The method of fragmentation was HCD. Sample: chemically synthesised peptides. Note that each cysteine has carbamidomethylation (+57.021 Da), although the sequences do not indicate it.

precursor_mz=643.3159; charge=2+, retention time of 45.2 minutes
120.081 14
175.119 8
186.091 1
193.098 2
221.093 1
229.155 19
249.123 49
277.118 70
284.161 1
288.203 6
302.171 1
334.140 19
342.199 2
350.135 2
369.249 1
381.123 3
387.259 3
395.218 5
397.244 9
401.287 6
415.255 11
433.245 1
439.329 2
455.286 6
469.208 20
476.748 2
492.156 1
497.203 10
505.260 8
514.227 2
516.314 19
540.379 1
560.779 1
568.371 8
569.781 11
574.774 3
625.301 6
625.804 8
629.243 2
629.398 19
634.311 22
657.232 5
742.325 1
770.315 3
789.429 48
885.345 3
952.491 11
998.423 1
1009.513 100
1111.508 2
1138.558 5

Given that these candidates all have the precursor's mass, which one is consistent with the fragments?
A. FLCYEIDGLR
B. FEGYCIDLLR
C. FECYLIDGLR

Selected: B, FEGYCIDLLR. Looking at matched b and y ions, we get 6 for A, 21 for B and 9 for C.

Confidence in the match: 99%
What each peak is:
1009.513,y8
277.118,b2
249.123,a2
789.429,y6
634.311,precursor-H2O 2+
469.208,a4
629.398,y5
516.314,y4
334.140,b3
120.081,imm F
569.781,y9 2+
952.491,y7
497.203,b4
505.260,y8 2+
175.119,y1
401.287,y3
455.286,internal IDLL
288.203,y2
1138.558,y9
395.218,y6 2+
657.232,b5
770.315,b6
381.123,internal GYC
885.345,b7
476.748,y7 2+
193.098,internal GY-CO
1111.508,b9
629.243,a5
350.135,internal EGY
560.779,y9-H2O 2+
742.325,a6
221.093,internal GY
998.423,b8